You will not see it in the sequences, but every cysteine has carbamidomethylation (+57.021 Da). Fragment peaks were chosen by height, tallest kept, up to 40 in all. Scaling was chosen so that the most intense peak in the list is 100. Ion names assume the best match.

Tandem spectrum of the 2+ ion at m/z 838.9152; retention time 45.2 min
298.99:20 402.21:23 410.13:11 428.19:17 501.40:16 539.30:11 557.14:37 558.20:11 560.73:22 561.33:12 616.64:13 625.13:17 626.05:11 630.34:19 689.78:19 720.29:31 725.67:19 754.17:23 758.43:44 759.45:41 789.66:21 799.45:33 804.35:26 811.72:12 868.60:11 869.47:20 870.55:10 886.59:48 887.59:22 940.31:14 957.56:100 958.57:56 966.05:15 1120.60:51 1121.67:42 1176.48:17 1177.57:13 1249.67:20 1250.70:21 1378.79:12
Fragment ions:
402.21  y3
501.40  y4
630.34  y5
758.43  y6
886.59  y7
957.56  y8
1120.60  y9
560.73  y9(2+)
1249.67  y10
1378.79  y11
689.78  y11(2+)
725.67  y12(2+)
754.17  y13(2+)
789.66  y14(2+)
298.99  b4
428.19  b5
557.14  b6
720.29  b7
1176.48  b11
869.47  y7-17
410.13  b5-18
539.30  b6-18
558.20  b6 M+1
870.55  y7-17 M+1
887.59  y7 M+1
958.57  y8 M+1
1121.67  y9 M+1
1177.57  b11 M+1
ID: (fo)-AAGAEEYAQQEVVKR [0.90]
PTMs: formylation on the N-terminus
Formula: C71H113N21O26
Precursor error: -0.4 ppm
Bonds covered: 12 of 14
Protein: 2',3'-cyclic-nucleotide 3'-phosphodiesterase (Cnp, P16330)
Position in protein: 261-275
Protein's organism: Mus musculus
Observed mass: 1675.816 Da
Order not shown by the fragments: V13-R15

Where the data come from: The study covers Mus musculus and Rattus norvegicus. Sample details: material: brain membrane fraction; treatment: affinity purification with anti-GBRG2; method: Orbitrap Elite, CID top10. For digestion, trypsin was used. Fragment tolerance: 0.5 m/z.